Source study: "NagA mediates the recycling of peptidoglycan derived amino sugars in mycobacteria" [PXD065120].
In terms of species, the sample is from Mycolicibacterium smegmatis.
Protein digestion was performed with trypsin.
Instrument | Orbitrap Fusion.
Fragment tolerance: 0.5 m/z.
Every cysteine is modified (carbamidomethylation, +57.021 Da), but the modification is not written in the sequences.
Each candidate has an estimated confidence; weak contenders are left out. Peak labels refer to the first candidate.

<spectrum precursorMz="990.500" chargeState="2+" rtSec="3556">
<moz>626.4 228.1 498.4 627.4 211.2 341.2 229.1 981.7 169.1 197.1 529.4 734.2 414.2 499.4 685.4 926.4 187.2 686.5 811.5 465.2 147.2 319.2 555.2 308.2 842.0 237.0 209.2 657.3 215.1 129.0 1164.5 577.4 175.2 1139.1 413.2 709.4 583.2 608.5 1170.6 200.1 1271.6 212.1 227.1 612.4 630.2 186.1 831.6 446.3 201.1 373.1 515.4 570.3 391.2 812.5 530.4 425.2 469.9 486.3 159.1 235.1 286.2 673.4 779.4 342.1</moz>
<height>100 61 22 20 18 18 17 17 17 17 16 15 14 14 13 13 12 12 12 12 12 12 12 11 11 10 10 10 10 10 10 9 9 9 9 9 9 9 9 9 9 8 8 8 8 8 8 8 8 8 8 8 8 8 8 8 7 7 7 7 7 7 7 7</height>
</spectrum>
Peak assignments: y1 147.2, y3 319.2, y5 529.4, y6 626.4, y8 811.5, y9 926.4, y11 1170.6, y12 1271.6, b2 228.1, b3 341.2, b7 709.4, y1-H2O 129.0, y6-H2O 608.5, b2-NH3 211.2, a2 or y2-H2O 200.1, parent-H2O²⁺ 981.7, y6 13C 627.4, y8 13C 812.5
Ranked matches:
  VQLGDPVTDEN[+0.9840]GQPPITAK [90%]
Modifications: deamidation on N11 | Molecular formula: C85H138N22O32 | Share of listed intensity explained: 44% | Protein: Glutamate synthase, small subunit (MSMEG_6458, A0R683) | Location: 268-286 | Organism: Mycolicibacterium smegmatis | Observed mass: 1978.985 Da